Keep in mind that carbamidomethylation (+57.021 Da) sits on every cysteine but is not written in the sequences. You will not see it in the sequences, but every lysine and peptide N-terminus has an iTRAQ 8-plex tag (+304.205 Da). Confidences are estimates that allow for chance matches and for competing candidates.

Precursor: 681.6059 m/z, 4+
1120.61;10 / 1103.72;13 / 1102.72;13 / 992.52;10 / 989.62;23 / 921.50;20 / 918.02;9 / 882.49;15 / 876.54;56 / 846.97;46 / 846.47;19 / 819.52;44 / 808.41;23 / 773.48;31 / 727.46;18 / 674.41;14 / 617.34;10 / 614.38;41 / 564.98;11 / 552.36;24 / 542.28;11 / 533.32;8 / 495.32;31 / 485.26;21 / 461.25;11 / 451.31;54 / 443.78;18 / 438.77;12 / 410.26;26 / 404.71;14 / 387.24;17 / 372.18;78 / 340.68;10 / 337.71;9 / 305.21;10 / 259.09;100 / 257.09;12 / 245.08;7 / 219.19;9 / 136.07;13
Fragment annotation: 136.07: imm(Y); 451.31: y1; 533.32: b2; 614.38: y2; 727.46: y3; 808.41: b5; 921.50: b6
ID: EVM(ox)AGIAQLEDFDEQLYK [90%]
Modified residues: oxidation on M3 | Formula: C107[13C]14H191N27[15N]2O39S | Precursor error: -1.5 ppm | Matched intensity: 19% | Bonds covered: 6 of 17 | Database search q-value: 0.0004 | Protein: serine--tRNA ligase (PTTT1_LOCUS16383, A0A8J9TAC3) | Taxon: Phaeodactylum tricornutum | Order taken from the database: E1-V2, M3-G5, A7-Q15

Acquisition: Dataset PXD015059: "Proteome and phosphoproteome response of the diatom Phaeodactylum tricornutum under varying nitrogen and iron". Material from Phaeodactylum tricornutum was analysed. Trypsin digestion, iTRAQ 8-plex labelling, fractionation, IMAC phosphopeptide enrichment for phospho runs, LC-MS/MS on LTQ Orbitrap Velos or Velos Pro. Recorded for this sample: material: cells. Digestion: trypsin. Mass spectrometer: LTQ Orbitrap Velos.